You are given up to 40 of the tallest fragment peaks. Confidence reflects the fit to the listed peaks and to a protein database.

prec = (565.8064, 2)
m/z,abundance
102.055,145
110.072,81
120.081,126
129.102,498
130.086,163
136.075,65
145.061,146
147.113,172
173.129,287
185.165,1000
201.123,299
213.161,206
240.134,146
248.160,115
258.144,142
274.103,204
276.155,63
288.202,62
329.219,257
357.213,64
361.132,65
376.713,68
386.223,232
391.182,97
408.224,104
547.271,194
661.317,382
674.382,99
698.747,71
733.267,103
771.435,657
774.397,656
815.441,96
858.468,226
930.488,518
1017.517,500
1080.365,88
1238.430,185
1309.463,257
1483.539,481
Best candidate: LSGVLNGVDEK
ID confidence: 0.99
Next best: n/a
PTMs: none; Monoisotopic mass: 1129.5979 Da; Error: +0.3 ppm; Share of listed intensity explained: 49%; Cleavages seen: 9 of 10; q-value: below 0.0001; Protein match: Glycogen synthase (glgA, P0A6V0); Location: 241-251; Species: Escherichia coli; Observed mass: 1129.598 Da
Ion assignments:
- immonium E, 102.055
- y1-H2O, 129.102
- y1-NH3, 130.086
- y1, 147.113
- a2, 173.129
- b2, 201.123
- b3-H2O, 240.134
- b3, 258.144
- y2, 276.155
- a4, 329.219
- b4, 357.213
- y3, 391.182
- y5, 547.271
- y6, 661.317
- y7, 774.397
- y9, 930.488
- y10, 1017.517

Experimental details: The origin of the sample is Escherichia coli. The study asks which proteins localize E. coli mRNAs to the cell poles. Polar transcripts tagged with MS2 binding sites, or an untagged binding-site control, were expressed in a minicell-producing strain. Proteins bound to MS2-GFP were pulled down from purified minicells with anti-GFP and identified by LC-MS/MS. Sample conditions: strain: chi1488 (minicell-producing); material: minicells (cell poles); extract: anti-GFP pull-down of MS2-GFP-bound RNA, on-bead tryptic digest. Peptides were produced with trypsin as the protease. Spectra from Q Exactive Plus. The peak lists were processed by MaxQuant, which moves fragments of known charge to their 1+ m/z.